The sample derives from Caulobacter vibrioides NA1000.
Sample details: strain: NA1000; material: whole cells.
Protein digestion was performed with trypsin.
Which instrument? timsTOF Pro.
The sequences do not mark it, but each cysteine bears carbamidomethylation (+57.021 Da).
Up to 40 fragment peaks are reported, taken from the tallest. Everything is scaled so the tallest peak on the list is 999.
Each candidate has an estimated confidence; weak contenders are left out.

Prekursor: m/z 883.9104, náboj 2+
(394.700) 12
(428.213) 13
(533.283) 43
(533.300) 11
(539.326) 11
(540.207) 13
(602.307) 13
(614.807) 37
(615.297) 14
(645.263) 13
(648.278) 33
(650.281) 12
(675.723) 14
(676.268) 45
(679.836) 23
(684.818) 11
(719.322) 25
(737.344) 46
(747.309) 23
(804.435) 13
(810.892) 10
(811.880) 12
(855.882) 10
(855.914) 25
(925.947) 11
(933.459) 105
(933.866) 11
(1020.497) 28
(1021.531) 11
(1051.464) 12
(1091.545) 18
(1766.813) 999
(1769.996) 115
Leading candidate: FFDEHASEATVATWR
Reliability: 90%
Mods: none
Elemental formula: C80H111N21O25
Error: +0.1 ppm
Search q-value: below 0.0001
Protein: Acyl-[acyl-carrier-protein] dehydrogenase MbtN (CCNA_00077, A0A0H3C2N9)
Position in protein: 27-41
Taxon: Caulobacter vibrioides
Measured neutral mass: 1765.806 Da
Residues the ladder does not order: F1-E4, S7-E8, A9-V11, A12-R15
Interpreted peaks: {"533.283": "y_4", "804.435": "y_7", "1091.545": "y_10", "614.807": "y_11(2+)", "676.268": "b_5", "747.309": "b_6", "648.278": "a_5", "1766.813": "prec"}